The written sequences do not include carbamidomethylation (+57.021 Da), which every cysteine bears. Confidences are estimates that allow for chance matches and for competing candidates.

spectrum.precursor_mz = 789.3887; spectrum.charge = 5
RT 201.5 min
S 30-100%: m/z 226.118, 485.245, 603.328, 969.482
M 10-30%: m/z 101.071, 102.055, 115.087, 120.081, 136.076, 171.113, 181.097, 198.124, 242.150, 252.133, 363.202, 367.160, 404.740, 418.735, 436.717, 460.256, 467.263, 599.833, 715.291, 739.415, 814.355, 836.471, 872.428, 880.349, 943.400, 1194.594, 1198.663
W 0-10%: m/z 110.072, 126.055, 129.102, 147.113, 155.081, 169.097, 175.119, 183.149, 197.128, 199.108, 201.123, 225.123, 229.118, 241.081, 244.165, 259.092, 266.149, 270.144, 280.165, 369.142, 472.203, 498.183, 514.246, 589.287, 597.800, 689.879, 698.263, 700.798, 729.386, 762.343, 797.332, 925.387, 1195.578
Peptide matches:
* QQEEEAVELQPPPPAPLS(ph)PPPPAPTAPQPPGDPLMSR, tentative
Measured neutral mass: 3941.907 Da
Ions assigned: 101.071 is a1; 102.055 is immonium E; 155.081 is int(PG); 169.097 is int(PA); 171.113 is int(AV); 175.119 is y1; 181.097 is int(PT-H2O); 198.124 is int(QP-CO); 199.108 is int(PT); 201.123 is int(VE-CO); 226.118 is int(QP); 229.118 is int(VE); 241.081 is int(EE-H2O); 242.150 is int(LQ); 252.133 is int(PPG); 259.092 is int(EE); 266.149 is int(PPA); 270.144 is int(APT); 363.202 is int(PPPA); 367.160 is int(PPGD); 369.142 is b3-NH3; 436.717 is y8²⁺; 460.256 is int(PPPPA); 485.245 is y9²⁺; 498.183 is b4-NH3; 589.287 is y11-NH3²⁺; 597.800 is y11²⁺; 603.328 is y5; 698.263 is b6-NH3; 715.291 is b6; 797.332 is b7-NH3; 814.355 is b7; 872.428 is y8; 925.387 is b8-H2O; 943.400 is b8; 969.482 is y9; 1194.594 is y11

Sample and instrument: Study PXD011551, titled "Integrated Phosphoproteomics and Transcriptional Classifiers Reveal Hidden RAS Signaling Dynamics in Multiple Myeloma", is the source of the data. The sample analysed here came from Homo sapiens. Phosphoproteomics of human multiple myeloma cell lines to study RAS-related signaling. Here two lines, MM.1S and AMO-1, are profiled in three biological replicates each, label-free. Enzyme used for proteolysis: trypsin. Tandem mass spectra were obtained on Q Exactive Plus by means of HCD fragmentation.